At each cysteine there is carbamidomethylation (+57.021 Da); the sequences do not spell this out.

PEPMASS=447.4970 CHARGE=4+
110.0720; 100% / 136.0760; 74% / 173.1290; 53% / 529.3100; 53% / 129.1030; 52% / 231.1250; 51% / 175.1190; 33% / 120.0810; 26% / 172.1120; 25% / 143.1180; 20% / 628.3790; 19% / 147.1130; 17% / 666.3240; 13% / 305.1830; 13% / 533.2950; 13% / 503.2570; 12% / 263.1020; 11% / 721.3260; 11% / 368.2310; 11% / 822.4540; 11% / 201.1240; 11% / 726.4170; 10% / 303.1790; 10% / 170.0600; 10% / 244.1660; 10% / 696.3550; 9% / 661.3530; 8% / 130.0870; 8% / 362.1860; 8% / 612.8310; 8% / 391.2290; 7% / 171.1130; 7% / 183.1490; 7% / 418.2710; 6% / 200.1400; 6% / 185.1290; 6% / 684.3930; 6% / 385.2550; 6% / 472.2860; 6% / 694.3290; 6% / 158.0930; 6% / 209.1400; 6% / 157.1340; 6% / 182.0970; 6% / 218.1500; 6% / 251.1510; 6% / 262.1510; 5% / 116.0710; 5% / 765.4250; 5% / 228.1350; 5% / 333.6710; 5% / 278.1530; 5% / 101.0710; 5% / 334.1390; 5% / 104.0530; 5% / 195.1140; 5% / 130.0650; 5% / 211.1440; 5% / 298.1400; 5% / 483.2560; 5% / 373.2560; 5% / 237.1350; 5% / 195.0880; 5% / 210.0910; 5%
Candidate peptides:
1. SIKHPPSAFGHVGSPLR (confidence 0.99)
Mods: none; Formula: C81H127N25O21; Theoretical neutral mass: 1785.9638 Da; Share of listed intensity explained: 46%; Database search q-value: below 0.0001; From protein: Spindle poison sensitivity protein Scp3 (NCU05007, Q7RWD0); Taxon: Neurospora crassa; Order not fixed by the main ion series: S1-I2, K3-H4, P6-F9, P15-L16
Interpreted peaks: 110.0720 -> H immonium; 173.1290 -> a2; 529.3100 -> y5; 175.1190 -> y1; 120.0810 -> F immonium; 628.3790 -> y6; 503.2570 -> b10-NH3++; 368.2310 -> y3-NH3; 822.4540 -> y8; 201.1240 -> b2; 661.3530 -> y13++; 612.8310 -> y12++; 183.1490 -> PL-CO internal; 385.2550 -> y3; 472.2860 -> y4; 158.0930 -> y1-NH3; 209.1400 -> HV-CO internal; 765.4250 -> y7; 228.1350 -> y4-NH3++; 195.1140 -> PP internal; 211.1440 -> PL internal; 483.2560 -> b9++; 237.1350 -> HV internal; 195.0880 -> GH internal

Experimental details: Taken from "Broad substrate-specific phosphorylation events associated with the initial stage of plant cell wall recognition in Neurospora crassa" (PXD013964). Taxon: Neurospora crassa. Sample details: strain: FGSC 2489; genotype: wild type; medium: Vogel's salts, pre-grown on 2% sucrose; treatment: D-galacturonic acid + L-rhamnose; dose: 1 mM each; time: 2 minute. Enzyme: trypsin. MS/MS acquired on Q Exactive.